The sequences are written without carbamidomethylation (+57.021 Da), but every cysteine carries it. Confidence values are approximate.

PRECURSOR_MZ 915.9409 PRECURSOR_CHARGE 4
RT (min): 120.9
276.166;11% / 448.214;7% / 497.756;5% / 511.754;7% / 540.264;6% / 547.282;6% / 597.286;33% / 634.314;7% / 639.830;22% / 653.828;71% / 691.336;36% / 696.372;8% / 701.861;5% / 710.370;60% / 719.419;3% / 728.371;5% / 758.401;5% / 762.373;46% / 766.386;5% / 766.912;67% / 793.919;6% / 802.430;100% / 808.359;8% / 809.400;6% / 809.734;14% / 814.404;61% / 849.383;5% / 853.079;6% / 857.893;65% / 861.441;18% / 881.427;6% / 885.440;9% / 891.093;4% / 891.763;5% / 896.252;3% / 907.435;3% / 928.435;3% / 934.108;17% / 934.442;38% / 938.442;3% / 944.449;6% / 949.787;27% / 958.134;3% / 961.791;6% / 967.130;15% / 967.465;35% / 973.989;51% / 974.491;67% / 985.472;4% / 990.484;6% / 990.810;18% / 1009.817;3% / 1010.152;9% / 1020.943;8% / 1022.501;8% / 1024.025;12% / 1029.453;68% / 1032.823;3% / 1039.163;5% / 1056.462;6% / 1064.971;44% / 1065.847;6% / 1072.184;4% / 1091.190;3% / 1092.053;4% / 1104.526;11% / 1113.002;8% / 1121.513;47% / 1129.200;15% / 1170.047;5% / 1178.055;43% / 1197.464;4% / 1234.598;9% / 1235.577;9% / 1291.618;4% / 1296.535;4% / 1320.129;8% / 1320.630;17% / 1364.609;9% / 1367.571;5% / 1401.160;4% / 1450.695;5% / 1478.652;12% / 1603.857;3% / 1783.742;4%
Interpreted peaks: 276.166 y2, 448.214 y4, 547.282 y5, 634.314 y6, 691.336 y7, 762.373 y8, 861.441 y9, 990.484 y10, 1104.526 y11, 1235.577 y12, 1364.609 y13, 1478.652 y14, 808.359 y15++, 857.893 y16++, 1029.453 y19++, 1064.971 y20++, 1121.513 y21++, 1178.055 y22++, 1234.598 y23++, 1291.618 y24++, 1320.129 y25++, 949.787 y27+++, 814.404 b7, 885.440 b8, 1022.501 b9, 511.754 b9++, 540.264 b10++, 597.286 b11++, 653.828 b12++, 710.370 b13++, 766.912 b14++, 1603.857 b15, 802.430 b15++, 973.989 b18++, 1092.053 b20++, 728.371 b20+++, 766.386 b21+++, 809.400 b22+++, 853.079 b23+++, 891.093 b24+++, 934.108 b25+++, 967.130 b26+++, 990.810 b27+++, 1009.817 b28+++, 1129.200 b32+++, 849.383 y16-NH3++, 1020.943 y19-NH3++, 1056.462 y20-NH3++, 1113.002 y21-NH3++, 701.861 b13-NH3++, 758.401 b14-NH3++, 793.919 b15-NH3++, 809.734 b22+++ isotope, 934.442 b25+++ isotope, 967.465 b26+++ isotope, 974.491 b18++ isotope, 1010.152 b28+++ isotope, 1320.630 y25++ isotope
Assignment: SEINRVDAHGNILLAPMDVHNEMNEVAGSVGDTR
Posterior probability: 99%
Mods: none
Chemical formula: C151H246N48O54S2
Calculated mass: 3659.7420 Da
Explained intensity: 90%
Cleavages seen: 23 of 33
Protein: Gamma-aminobutyric acid receptor subunit beta-3 (Gabrb3, P63080)
Position in protein: 356-389
Organism: Mus musculus
Observed mass: 3659.734 Da
Stretches of unproven order: S1-D7, P16-D18, G31-D32, T33-R34

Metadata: Sampled organism(s): Mus musculus. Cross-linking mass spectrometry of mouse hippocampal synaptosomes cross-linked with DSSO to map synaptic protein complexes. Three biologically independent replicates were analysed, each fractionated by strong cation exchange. Recorded for this sample: material: hippocampal synaptosomes; treatment: DSSO cross-linking. The peptides come from proteins digested with trypsin. Acquisition: CID on LTQ Orbitrap.